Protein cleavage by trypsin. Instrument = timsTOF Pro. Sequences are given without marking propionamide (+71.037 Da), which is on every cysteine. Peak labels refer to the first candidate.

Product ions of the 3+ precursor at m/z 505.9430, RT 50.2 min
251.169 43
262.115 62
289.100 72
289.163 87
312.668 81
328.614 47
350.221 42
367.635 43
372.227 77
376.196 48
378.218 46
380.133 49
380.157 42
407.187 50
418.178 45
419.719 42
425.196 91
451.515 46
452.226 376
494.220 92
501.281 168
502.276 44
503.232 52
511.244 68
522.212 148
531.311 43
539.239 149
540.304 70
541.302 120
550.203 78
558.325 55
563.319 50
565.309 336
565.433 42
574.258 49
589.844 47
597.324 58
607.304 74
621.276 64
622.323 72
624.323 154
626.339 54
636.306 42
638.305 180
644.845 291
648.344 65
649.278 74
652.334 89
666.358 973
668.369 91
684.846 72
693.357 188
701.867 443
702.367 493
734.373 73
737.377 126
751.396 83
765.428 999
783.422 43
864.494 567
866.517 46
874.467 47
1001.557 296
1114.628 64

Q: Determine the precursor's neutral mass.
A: 1514.807 Da, obtained as 3 × (m/z − 1.00728).

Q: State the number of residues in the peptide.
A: It contains 12 residues.

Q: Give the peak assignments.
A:
- 289.16: y(2) +NR
- 452.23: y(3) +Y
- 565.31: y(4) +L
- 666.36: y(5) +T
- 765.43: y(6) +V
- 864.49: y(7) +V
- 1001.56: y(8) +H
- 501.28: y(8)^2
- 1114.63: y(9) +L
- 644.85: y(10)^2 +C
- 701.87: y(11)^2 +N
- 751.40: b(6)
- 376.20: b(6)^2
- 648.34: y(5)-H2O
- 693.36: y(11)-NH3^2
- 734.37: b(6)-NH3
- 350.22: internal LHV
- 425.20: internal CLH
- 539.24: internal NCLH
- 702.37: y(11)^2 iso1

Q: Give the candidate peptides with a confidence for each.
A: LNCLHVVTLYNR
Reliability: very high

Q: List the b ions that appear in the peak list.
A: b6.